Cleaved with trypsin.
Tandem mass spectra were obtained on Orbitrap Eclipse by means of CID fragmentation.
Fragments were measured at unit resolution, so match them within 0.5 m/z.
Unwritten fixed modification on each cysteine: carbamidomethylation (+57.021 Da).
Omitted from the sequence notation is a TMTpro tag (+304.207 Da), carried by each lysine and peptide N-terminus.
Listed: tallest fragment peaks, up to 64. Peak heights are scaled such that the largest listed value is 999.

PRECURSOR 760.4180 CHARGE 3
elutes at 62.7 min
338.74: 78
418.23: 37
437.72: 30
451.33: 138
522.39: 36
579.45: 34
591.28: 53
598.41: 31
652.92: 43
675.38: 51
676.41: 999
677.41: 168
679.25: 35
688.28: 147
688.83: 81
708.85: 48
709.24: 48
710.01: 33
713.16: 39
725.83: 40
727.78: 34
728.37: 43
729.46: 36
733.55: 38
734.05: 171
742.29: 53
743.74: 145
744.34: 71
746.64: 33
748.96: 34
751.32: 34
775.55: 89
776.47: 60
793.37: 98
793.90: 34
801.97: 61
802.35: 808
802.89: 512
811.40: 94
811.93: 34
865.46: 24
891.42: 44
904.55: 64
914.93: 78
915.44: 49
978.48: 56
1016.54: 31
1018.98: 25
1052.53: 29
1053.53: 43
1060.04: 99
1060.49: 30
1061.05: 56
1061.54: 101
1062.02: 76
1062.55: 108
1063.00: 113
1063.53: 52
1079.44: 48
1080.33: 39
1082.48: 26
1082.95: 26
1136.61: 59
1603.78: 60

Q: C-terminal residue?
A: Residue: lysine (K).

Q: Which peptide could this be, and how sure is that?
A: IGTAEDSTGPAAEVPGAK - very high

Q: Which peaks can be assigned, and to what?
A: y4 2+ at 338.74; b1 at 418.23; y1 at 451.33; y2 at 522.39; y3 at 579.45; b11 2+ at 652.92; y4 at 676.41; y4 isotope at 677.41; b12 2+ at 688.28; y5 at 775.55; b14-H2O 2+ at 793.37; b14 2+ at 802.35; b6 at 891.42; y6 at 904.55; b17 2+ at 914.93; b7 at 978.48; b8-H2O at 1061.54; b8-NH3 at 1062.55; b8 at 1079.44; b8 isotope at 1080.33; b9 at 1136.61; b14 at 1603.78

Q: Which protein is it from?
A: ABC transport protein BldKB (KY5_5222c, A0A291QEL2), residues 51 to 68.

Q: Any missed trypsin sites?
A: It has none.

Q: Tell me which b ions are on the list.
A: b1, b6, b7, b8, b9, b11, b12, b14 and b17.